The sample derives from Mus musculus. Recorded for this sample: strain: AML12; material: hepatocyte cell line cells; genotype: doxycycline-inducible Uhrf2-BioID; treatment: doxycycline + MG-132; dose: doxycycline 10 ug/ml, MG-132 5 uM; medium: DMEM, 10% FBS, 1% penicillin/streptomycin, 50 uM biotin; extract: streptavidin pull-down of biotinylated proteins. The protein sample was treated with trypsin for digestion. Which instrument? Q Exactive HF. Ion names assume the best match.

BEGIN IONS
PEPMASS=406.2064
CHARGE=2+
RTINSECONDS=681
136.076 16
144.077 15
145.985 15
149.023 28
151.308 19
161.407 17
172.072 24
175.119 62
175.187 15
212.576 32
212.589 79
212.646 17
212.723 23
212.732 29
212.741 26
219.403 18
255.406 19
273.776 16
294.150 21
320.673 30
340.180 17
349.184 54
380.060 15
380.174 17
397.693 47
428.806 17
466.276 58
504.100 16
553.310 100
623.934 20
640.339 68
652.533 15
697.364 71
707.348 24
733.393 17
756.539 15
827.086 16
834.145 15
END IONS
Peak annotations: 136.08: Y immonium | 144.08: a2+ | 172.07: b2+ | 175.12: y1+ | 320.67: y5++ | 340.18: y6-H2O++ | 349.18: y6++ | 397.69: precursor-NH3++ | 466.28: y3+ | 553.31: y4+ | 640.34: y5+ | 697.36: y6+
Possible sequences:
* NGSSYKR - 99%
PTMs: none | Formula: C33H54N12O12 | Calculated mass: 810.3984 Da | Precursor error: -0.2 ppm | Explained intensity: 50% | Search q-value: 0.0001 | Protein match: E3 ubiquitin-protein ligase UHRF2 (Uhrf2, Q7TMI3) | Protein positions: 168-174 | Species: Mus musculus | Precursor neutral mass: 810.398 Da | Residues the ladder does not order: Y5-K6